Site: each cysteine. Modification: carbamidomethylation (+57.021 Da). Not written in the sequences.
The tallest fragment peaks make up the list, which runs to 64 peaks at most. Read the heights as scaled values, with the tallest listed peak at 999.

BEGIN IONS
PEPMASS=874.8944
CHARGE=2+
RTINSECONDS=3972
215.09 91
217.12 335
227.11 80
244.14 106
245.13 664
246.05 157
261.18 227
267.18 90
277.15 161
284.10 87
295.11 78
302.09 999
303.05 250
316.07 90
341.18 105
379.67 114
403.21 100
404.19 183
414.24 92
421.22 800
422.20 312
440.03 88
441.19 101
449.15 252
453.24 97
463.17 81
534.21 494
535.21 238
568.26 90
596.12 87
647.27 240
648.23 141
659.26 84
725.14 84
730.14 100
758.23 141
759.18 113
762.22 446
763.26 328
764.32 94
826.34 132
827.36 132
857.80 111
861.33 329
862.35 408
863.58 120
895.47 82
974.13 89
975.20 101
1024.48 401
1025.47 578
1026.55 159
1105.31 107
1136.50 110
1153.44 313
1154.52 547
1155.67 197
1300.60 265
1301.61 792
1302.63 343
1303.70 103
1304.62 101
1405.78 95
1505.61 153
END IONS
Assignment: DEGFFEYVDILCNK
Certainty: 0.99
Other candidates: n/a
Modified residues: only the fixed ones
Mass error: -1.2 ppm
Share of listed intensity explained: 51%
Peaks accounted for: 261.18 (y2), 421.22 (y3), 534.21 (y4), 647.27 (y5), 762.22 (y6), 861.33 (y7), 1024.48 (y8), 1153.44 (y9), 1300.60 (y10), 245.13 (b2), 302.09 (b3), 449.15 (b4), 596.12 (b5), 725.14 (b6), 244.14 (y2-17), 403.21 (y3-18), 404.19 (y3-17), 1136.50 (y9-17), 227.11 (b2-18), 284.10 (b3-18), 217.12 (a2), 568.26 (a5), 422.20 (y3 13C), 535.21 (y4 13C)

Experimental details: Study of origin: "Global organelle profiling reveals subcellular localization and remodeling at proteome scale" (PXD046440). The study's record names Homo sapiens and Human coronavirus OC43. Recorded for this sample: strain: HEK293; material: cells. The proteins underwent trypsin digestion. Fragment spectra were generated by HCD and measured on Orbitrap Fusion Lumos. Expect fragment mass errors of up to 0.5 m/z.